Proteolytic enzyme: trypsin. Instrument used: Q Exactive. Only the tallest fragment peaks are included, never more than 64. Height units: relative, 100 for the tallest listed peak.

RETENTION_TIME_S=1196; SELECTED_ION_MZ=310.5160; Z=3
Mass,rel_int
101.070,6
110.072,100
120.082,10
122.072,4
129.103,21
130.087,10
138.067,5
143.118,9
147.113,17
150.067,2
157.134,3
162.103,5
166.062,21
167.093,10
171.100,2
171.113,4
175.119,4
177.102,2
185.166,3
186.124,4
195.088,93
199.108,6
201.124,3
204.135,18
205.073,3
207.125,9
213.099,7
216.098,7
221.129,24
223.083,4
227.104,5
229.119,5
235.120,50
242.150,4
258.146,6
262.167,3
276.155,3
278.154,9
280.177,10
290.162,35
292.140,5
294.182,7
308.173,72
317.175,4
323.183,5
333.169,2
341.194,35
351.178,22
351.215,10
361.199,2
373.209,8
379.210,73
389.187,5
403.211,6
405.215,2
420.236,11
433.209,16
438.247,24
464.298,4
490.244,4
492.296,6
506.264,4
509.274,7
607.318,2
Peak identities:
* 110.072 = imm H
* 129.103 = y_1-H2O
* 130.087 = y_1-NH3
* 143.118 = internal GI-CO
* 147.113 = y_1
* 167.093 = a_2
* 171.100 = y_3^2
* 171.113 = internal GI
* 186.124 = y_2-H2O
* 195.088 = b_2
* 204.135 = y_2
* 207.125 = internal PH-CO
* 235.120 = internal PH
* 242.150 = internal GIA
* 280.177 = a_3
* 290.162 = b_3-H2O
* 292.140 = internal PHG
* 308.173 = b_3
* 323.183 = y_3-H2O
* 341.194 = y_3
* 351.215 = a_4
* 361.199 = b_4-H2O
* 379.210 = b_4
* 420.236 = y_4-H2O
* 438.247 = y_4
* 464.298 = a_5
* 492.296 = b_5
Leading candidate: HGIAIPHGK (0.99)
Modifications: none
Error: +2.0 ppm
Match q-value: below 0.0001
Order taken from the database: H1-G2